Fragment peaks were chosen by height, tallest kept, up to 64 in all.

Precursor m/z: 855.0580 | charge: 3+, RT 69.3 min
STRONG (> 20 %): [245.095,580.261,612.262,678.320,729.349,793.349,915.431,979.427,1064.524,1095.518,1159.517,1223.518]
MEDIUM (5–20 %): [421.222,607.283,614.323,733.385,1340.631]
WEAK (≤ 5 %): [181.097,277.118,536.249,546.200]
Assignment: TAAKDFVTTEFEPM(+15.99)WDAADVM(+15.99)R
ID confidence: highly likely
PTMs: oxidation on M14 and oxidation on M21
Chemical formula: C112H167N27O38S2
Share of listed intensity explained: 93%
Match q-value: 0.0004
Identified fragments: y3 at 421.222, y4 at 536.249, y5 at 607.283, y6 at 678.320, y7 at 793.349, y8 at 979.427, y10 at 1223.518, y10++ at 612.262, b7 at 733.385, b10 at 1064.524, b12 at 1340.631, y6-CH4SO at 614.323, y7-CH4SO at 729.349, y8-CH4SO at 915.431, y10-CH4SO at 1159.517, y10-CH4SO++ at 580.261, internal PM(+15.99) at 245.095, internal EF at 277.118, internal PM(+15.99)WD at 546.200

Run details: The protease used was trypsin. The instrument in this experiment was Q Exactive.